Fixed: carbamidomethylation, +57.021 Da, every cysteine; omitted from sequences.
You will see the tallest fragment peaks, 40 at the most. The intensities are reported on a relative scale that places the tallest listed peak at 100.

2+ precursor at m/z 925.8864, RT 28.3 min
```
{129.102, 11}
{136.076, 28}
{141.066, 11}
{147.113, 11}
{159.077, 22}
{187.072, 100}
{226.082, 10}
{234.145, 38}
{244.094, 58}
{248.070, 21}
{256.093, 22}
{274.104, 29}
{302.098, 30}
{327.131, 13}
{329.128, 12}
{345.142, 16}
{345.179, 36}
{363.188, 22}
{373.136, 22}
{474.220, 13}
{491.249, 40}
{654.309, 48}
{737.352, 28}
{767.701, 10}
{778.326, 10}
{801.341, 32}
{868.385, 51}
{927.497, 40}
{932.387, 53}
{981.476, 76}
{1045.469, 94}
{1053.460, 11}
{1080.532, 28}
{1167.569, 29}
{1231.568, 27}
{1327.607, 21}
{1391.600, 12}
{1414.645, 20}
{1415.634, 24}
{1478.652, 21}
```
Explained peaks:
147.113: y1+
234.145: y2+
363.188: y3+
491.249: y4+
654.309: y5+
801.341: y6+
932.387: y7+
1045.469: y8+
1231.568: y10+
1391.600: y11+
187.072: b2+
244.094: b3+
373.136: b4+
129.102: y1-H2O+
345.179: y3-H2O+
474.220: y4-NH3+
737.352: y6-CH4SO+
868.385: y7-CH4SO+
981.476: y8-CH4SO+
1167.569: y10-CH4SO+
1327.607: y11-CH4SO+
1414.645: y12-CH4SO+
226.082: b3-H2O+
159.077: a2+
345.142: a4+
248.070: internal SC
256.093: internal GES-H2O
274.104: internal GES
302.098: internal DGE
136.076: imm. Y
Top hit: ADGESCSVLMM[Oxidation]YQESK (0.95) or ADGESCSVLM[Oxidation]MYQESK (0.05)
Too few site-determining ions to place the modification firmly.
Modifications: oxidation on M11 | Monoisotopic mass: 1849.7532 Da | Precursor mass error: +2.7 ppm | Backbone bonds with an ion: 13 of 15 | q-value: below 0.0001 | Protein match: Antithrombin-III (SERPINC1, P41361) | Location: 275-290

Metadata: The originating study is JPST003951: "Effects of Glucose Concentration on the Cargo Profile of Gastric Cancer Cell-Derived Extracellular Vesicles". Sample: Mus musculus. Cleavage enzyme: trypsin. MS instrument: Q Exactive.